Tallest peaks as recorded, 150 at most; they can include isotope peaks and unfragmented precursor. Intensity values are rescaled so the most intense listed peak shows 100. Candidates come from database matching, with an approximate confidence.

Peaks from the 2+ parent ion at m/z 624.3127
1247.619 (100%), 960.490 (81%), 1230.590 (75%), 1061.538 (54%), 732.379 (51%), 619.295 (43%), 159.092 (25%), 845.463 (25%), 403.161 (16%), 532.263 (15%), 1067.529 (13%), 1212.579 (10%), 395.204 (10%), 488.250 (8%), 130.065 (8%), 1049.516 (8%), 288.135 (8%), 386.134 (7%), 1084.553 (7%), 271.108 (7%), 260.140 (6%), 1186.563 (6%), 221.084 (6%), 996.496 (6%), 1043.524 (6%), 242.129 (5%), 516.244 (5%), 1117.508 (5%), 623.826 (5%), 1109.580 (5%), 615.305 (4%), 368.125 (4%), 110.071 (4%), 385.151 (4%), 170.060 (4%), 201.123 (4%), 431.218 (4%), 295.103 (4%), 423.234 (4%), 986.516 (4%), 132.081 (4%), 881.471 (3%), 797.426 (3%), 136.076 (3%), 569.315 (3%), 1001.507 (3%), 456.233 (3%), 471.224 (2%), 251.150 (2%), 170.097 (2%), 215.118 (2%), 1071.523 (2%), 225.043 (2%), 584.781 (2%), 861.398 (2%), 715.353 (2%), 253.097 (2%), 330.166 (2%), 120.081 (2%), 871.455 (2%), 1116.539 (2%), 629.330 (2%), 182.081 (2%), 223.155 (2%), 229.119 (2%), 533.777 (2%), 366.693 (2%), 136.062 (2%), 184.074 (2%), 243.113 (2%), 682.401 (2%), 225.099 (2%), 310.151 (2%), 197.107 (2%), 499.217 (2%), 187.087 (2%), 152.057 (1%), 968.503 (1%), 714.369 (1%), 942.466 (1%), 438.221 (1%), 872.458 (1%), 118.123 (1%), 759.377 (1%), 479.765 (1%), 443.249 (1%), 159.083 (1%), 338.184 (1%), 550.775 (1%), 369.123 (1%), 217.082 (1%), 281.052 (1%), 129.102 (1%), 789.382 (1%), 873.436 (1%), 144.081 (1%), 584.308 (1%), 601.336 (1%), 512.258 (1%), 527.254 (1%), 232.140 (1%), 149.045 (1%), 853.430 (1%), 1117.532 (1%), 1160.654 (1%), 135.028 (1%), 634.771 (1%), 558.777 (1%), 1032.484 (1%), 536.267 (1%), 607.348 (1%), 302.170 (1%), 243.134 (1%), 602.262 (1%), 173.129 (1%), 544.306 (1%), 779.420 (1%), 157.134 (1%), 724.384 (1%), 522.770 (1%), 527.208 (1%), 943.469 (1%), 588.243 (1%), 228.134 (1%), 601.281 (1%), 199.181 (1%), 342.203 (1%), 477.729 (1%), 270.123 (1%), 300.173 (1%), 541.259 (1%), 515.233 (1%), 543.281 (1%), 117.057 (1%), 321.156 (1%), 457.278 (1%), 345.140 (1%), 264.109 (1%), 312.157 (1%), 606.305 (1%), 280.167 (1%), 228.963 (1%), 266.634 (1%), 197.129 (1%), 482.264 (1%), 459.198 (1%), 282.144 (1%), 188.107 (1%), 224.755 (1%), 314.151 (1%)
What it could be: {"WTDILSHGRY": "almost certain"}
PTMs: none
Elemental formula: C57H82N16O16
Calculated mass: 1246.6095 Da
Explained intensity: 63%
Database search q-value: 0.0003
Protein match: Chromodomain-helicase-DNA-binding protein 7 (CHD7, Q9P2D1)
Protein positions: 1621-1630
Species: Homo sapiens
Precursor neutral mass: 1246.611 Da
Order taken from the database: none
Fragment ions: 182.08 is y1 +Y; 338.18 is y2 +R; 395.20 is y3 +G; 532.26 is y4 +H; 619.30 is y5 +S; 310.15 is y5^2; 732.38 is y6 +L; 366.69 is y6^2; 845.46 is y7 +I; 423.23 is y7^2; 960.49 is y8 +D; 1061.54 is y9 +T; 288.14 is b2 +WT; 403.16 is b3 +D; 516.24 is b4 +I; 629.33 is b5 +L; 533.78 is b9^2; 321.16 is y2-17; 515.23 is y4-17; 601.28 is y5-18; 602.26 is y5-17; 714.37 is y6-18; 715.35 is y6-17; 1043.52 is y9-18; 270.12 is b2-18; 385.15 is b3-18; 1049.52 is b9-17; 260.14 is a2; 488.25 is a4; 601.34 is a5; 615.31 is p-18^2; 1247.62 is p; 173.13 is int. LS-28; 201.12 is int. LS; 217.08 is int. TD; 225.10 is int. SH; 229.12 is int. DI; 312.16 is int. TDI-18; 330.17 is int. TDI; 342.20 is int. DIL; 438.22 is int. SHGR; 443.25 is int. TDIL; 110.07 is Imm-H; 136.08 is Imm-Y; 159.09 is Imm-W

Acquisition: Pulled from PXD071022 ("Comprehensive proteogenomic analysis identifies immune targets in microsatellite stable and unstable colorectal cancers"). The biological material was derived from Homo sapiens. Recorded for this sample: material: primary tumor tissue (rectum); clinical group: rectum adenocarcinoma; extract: HLA class I peptides (W6/32 immunoprecipitation). The experiment did not involve protease digestion of the sample. Acquisition was done on Orbitrap Ascend.